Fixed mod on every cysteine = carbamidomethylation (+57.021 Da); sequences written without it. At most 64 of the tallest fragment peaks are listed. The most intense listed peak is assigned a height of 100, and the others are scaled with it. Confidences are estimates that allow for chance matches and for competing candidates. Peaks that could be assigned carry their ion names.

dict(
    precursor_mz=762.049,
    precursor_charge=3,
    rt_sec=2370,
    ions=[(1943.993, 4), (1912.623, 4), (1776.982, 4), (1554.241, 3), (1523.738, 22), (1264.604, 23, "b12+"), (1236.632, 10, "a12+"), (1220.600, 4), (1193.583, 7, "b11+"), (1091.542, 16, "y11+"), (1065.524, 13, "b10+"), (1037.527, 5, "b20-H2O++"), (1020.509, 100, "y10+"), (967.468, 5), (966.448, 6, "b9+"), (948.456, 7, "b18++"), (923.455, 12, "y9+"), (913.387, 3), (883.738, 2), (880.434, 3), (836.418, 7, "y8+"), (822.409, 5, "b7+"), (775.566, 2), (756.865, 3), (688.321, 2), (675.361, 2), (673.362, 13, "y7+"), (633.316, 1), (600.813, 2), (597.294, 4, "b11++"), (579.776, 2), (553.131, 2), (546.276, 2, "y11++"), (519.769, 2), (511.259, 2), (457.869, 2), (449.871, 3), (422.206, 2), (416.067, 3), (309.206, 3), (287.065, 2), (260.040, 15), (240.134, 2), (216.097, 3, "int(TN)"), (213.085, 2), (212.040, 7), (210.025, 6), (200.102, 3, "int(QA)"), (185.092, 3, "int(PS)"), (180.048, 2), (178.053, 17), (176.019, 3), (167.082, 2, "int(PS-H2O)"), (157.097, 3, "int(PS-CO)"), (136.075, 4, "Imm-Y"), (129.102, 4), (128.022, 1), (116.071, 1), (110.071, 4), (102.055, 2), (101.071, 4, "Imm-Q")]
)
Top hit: STNYRSLGSVQAPSYGARPVSS
Certainty: strong, 90%
Mods: none; Explained intensity: 62%; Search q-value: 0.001; Source protein: Keratin, type I cytoskeletal 18 (KRT18, P05783); Protein positions: 10-31; Protein's organism: Homo sapiens; Measured neutral mass: 2283.125 Da; Order not fixed by the main ion series: S1-L7, G8-S9, G16-R18, P19-S22

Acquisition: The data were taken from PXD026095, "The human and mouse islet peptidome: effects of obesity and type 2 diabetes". Organisms in this study: Homo sapiens and Mus musculus. No digest: the peptides were measured without adding a protease. What were the spectra measured on? Q Exactive.